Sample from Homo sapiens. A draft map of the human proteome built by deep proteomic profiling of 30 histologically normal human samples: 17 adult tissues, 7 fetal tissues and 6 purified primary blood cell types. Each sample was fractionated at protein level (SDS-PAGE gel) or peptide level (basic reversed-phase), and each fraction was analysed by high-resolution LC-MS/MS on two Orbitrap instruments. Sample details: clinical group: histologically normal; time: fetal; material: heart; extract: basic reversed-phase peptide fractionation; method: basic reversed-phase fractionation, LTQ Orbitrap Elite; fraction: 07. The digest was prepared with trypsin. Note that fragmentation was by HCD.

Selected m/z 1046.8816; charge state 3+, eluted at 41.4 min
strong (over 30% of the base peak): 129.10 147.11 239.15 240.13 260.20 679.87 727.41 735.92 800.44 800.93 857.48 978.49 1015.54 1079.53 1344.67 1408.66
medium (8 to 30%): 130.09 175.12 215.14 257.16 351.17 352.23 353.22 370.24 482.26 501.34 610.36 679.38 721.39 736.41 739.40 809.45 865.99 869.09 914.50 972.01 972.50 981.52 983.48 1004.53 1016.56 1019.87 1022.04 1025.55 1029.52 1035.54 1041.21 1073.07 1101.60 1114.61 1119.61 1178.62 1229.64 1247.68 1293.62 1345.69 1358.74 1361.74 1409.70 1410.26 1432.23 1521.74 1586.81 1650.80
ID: QKLEKEKSEFKLELDDVTSNM[Oxidation]EQIIK (confidence 99%)
PTMs: oxidation on M21
Elemental formula: C136H228N34O48S
Calculated mass: 3137.6166 Da
Intensity explained: 75%
Observed mass: 3137.623 Da
Residues whose order the peaks leave open: Q1-K2, E4-F10, K11-L12, S19-E22, Q23-I24
Annotation: y1-18 at 129.10 | b2-17 at 240.13 | y9 at 1079.53 | b2-18 at 239.15 | b14-17^2+ at 857.48 | y8 at 978.49 | y12-64 at 1344.67 | y9-64 at 1015.54 | b13-17^2+ at 800.93 | y12 at 1408.66 | b11-17^2+ at 679.87 | y1 at 147.11 | b13-18^2+ at 800.44 | b12-18^2+ at 735.92 | y2 at 260.20 | b12-17^2+ at 736.41 | y11 at 1293.62 | b3 at 370.24 | b10-18 at 1229.64 | y13 at 1521.74 | b16-17^2+ at 972.50 | b15-18^2+ at 914.50 | precursor-17^3+ at 1041.21 | b11-18^2+ at 679.38 | y10 at 1178.62 | b3-17 at 353.22 | b6-17 at 739.40 | b17-17^2+ at 1022.04 | y4 at 501.34 | b4-17 at 482.26 | y10-64 at 1114.61 | y14 at 1650.80 | b3-18 at 352.23 | b16-18^2+ at 972.01 | b13^2+ at 809.45 | b11-17 at 1358.74 | y1-17 at 130.09 | b10 at 1247.68 | b5-17 at 610.36 | b2 at 257.16 | b14^2+ at 865.99